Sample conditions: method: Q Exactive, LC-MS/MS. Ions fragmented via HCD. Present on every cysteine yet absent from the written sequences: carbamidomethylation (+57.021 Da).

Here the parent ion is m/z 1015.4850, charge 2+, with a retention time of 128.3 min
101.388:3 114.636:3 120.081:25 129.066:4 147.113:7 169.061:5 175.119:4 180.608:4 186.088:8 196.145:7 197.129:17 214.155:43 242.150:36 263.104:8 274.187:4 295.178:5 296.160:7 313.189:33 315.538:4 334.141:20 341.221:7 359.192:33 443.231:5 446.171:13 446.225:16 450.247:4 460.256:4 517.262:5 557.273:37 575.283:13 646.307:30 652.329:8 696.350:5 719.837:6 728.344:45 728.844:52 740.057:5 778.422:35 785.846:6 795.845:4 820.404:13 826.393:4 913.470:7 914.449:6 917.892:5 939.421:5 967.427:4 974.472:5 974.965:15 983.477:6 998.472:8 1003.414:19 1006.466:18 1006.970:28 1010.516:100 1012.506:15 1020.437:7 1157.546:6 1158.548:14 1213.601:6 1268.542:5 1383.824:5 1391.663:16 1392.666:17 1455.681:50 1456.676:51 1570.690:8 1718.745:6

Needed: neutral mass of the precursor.
2028.955 Da, where the mass equals 2 times (m/z − 1.00728).

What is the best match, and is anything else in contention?
QIAFDPSNM[Oxidation]PPGIEASPDK
Chance of being right: 99%
Not ruled out: none close

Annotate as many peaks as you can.
147.11 is y1 +K, 359.19 is y3 +PD, 446.23 is y4 +S, 517.26 is y5 +A, 646.31 is y6 +E, 913.47 is y9 +PGI, 1010.52 is y10 +P, 1157.55 is y11 +M[Oxidation], 1455.68 is y14 +PSN, 728.34 is y14²⁺, 242.15 is b2 +QI, 313.19 is b3 +A, 460.26 is b4 +F, 575.28 is b5 +D, 1020.44 is b9, 719.84 is y14-NH3²⁺, 295.18 is b3-H2O, 296.16 is b3-NH3, 443.23 is b4-NH3, 557.27 is b5-H2O, 1003.41 is b9-NH3, 214.16 is a2, 983.48 is precursor-CH4SO²⁺, 1006.97 is precursor-NH3²⁺, 263.10 is internal FD, 334.14 is internal AFD, 446.17 is internal PSNM[Oxidation], 120.08 is immonium F, 728.84 is y14²⁺ 13C, 1456.68 is y14 13C